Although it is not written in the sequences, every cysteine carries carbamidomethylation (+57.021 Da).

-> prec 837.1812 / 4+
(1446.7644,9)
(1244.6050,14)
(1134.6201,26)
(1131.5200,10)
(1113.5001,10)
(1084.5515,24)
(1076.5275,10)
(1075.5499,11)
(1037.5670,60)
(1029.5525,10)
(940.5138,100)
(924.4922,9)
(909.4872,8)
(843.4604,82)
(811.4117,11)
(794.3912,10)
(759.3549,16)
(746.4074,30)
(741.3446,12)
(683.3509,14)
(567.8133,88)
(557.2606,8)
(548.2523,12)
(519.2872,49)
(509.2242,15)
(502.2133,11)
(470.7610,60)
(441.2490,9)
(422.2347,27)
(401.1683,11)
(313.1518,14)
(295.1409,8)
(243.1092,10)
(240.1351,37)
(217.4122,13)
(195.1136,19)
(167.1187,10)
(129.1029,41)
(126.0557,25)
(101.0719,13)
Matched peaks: 129.1029 y1-H2O | 240.1351 b2-H2O | 1084.5515 b20++ | 759.3549 b7 | 1244.6050 b12 | 101.0719 Imm-Q | 741.3446 b7-H2O | 1075.5499 b20-H2O++ | 1113.5001 b11-H2O | 1131.5200 b11 | 295.1409 y5-NH3++ | 557.2606 b11-H2O++
Rank 1: EKPSTDTPTSSLLQNQKPSQPPPPPSK[+86.0004]ASSK (55%)
Neutral mass: 3344.696 Da

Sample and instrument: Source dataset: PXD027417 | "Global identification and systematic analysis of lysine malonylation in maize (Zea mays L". In terms of species, the sample is from Zea mays. Sample conditions: strain: Qingnong-11; material: young leaves; time: four-leaf stage; setting: greenhouse, 25 °C; extract: anti-malonyllysine antibody enrichment of tryptic peptides. Peptides were produced with trypsin as the protease. MS/MS on Q Exactive Plus, fragmentation by HCD.